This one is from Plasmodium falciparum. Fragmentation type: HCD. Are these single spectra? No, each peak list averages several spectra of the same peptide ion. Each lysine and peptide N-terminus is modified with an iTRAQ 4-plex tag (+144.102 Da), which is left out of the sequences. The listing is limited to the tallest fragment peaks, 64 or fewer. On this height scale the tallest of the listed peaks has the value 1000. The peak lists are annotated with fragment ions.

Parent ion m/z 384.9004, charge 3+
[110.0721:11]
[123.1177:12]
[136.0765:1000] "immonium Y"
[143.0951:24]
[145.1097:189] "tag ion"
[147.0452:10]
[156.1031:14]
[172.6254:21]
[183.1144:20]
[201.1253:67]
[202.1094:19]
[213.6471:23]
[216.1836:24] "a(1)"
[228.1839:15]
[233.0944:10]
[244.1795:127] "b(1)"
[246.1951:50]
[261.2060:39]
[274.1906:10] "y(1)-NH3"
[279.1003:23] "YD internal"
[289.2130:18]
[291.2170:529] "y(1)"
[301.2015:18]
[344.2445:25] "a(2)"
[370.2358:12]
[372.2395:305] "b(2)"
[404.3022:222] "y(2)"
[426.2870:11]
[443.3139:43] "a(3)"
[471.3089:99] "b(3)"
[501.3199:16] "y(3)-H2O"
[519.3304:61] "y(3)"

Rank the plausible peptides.
- VQVYDIK: 0.99

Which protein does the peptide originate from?
Leucine aminopeptidase (LAP, Q8IL11), residues 112 to 118.